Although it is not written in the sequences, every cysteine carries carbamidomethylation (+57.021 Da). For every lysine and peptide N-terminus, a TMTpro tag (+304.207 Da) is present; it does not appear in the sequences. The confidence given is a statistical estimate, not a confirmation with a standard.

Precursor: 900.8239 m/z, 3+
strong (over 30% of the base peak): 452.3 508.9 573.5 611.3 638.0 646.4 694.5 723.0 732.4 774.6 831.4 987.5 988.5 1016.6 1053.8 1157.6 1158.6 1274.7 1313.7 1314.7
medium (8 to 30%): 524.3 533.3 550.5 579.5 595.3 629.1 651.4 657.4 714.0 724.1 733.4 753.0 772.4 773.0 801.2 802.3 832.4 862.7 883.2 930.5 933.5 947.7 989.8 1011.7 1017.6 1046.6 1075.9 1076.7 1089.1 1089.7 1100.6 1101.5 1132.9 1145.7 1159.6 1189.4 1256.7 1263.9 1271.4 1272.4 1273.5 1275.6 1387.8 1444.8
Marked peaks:
ion	m/z
y4	524.3
y5 +A	595.3
y6 +H	732.4
y7 +V	831.4
y8 +V	930.5
y9 +G	987.5
y10 +I	1100.6
y11 +G	1157.6
y11++	579.5
y12 +V	1256.7
y12++	629.1
y13 +G	1313.7
y13++	657.4
y14++ +L	714.0
b2 +EV	533.3
b3 +I	646.4
b4 +Q	774.6
b6 +EL	1016.6
b7 +E	1145.7
b7++	573.5
b8 +E	1274.7
b9 +L	1387.8
b10 +G	1444.8
b11++ +V	772.4
b12++ +G	801.2
b17++	1053.8
b18++ +A	1089.1
b21++ +GYE	1263.9
y6 isotope	733.4
y7 isotope	832.4
y9 isotope	988.5
b6 isotope	1017.6
y10 isotope	1101.5
y11 isotope	1158.6
b8 isotope	1275.6
y13 isotope	1314.7
Suggested sequence: EVIQELEELGVGIGVVHAGYER (99%)
Formula: C114[13C]7H195N29[15N]2O38
Error: +1.6 ppm
Intensity explained: 63%
Protein: DnaJ homolog subfamily C member 16 (DNAJC16, Q9Y2G8)
Protein positions: 183-204
Taxon: Homo sapiens
Precursor neutral mass: 2699.450 Da
Order taken from the database: E1-V2, E5-L6, G19-E21

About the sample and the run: Biological source: Homo sapiens. Digestion protease: trypsin. Run on Orbitrap Eclipse, fragmented with CID. Fragment m/z values are accurate only to about 0.5.